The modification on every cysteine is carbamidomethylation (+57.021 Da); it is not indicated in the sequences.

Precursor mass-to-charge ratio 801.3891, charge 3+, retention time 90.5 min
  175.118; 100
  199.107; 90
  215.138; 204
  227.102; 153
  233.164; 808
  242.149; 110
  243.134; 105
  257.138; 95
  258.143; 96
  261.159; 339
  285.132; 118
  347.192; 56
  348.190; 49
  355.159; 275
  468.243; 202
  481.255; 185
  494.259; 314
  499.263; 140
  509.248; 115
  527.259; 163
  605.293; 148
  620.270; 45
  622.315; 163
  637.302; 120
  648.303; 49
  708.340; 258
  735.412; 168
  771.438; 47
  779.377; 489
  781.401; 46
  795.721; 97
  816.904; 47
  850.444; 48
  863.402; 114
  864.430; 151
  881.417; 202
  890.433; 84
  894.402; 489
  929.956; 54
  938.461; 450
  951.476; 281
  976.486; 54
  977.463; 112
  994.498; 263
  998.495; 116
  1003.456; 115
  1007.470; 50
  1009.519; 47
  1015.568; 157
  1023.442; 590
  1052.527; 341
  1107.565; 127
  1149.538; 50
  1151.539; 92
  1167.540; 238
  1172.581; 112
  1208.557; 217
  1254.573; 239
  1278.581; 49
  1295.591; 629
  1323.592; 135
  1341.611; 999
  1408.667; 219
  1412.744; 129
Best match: ELFHPEQLISGKEDAANNYAR
Confidence: good
Molecular formula: C105H160N30O35 | Theoretical neutral mass: 2401.1662 Da | Error: -8.6 ppm | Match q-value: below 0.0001 | Source protein: TUBA (MEDL_33613, A0A8S3SH29) | Position in protein: 1088-1108 | Organism: Mytilus edulis | Measured neutral mass: 2401.145 Da | Residues whose order the peaks leave open: E1-L2, F3-H4, P5-Q7, N17-A20
Peak assignments: 233.164 [internal LF-CO], 1295.591 [y12], 1023.442 [y9], 894.402 [y8], 779.377 [y7], 938.461 [y17(2+)], 261.159 [internal LF], 355.159 [internal PEQ], 994.498 [b8], 708.340 [y6], 1408.667 [y13], 1208.557 [y11], 215.138 [a2], 468.243 [internal PEQL], 881.417 [b7], 527.259 [b4], 227.102 [internal PE], 499.263 [a4], 637.302 [y5], 285.132 [internal FH], 509.248 [b4-H2O], 863.402 [b7-H2O], 977.463 [b8-NH3], 242.149 [internal QL], 243.134 [b2], 175.118 [y1], 795.721 [p-NH3(3+)], 258.143 [internal KE], 257.138 [internal FH-CO], 1151.539 [y10], 199.107 [internal PE-CO], 929.956 [y17-NH3(2+)], 976.486 [b8-H2O], 648.303 [y12(2+)], 816.904 [y15-NH3(2+)], 620.270 [y5-NH3]

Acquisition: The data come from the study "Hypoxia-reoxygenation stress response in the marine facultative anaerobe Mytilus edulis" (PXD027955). The sample under study is from Mytilus edulis. The sample: material: digestive gland mitochondria; extract: phosphoprotein enrichment; treatment: hypoxia-reoxygenation (10 min anoxia, 15 min reoxygenation). Proteins were proteolysed with trypsin. Spectrometer: Q Exactive.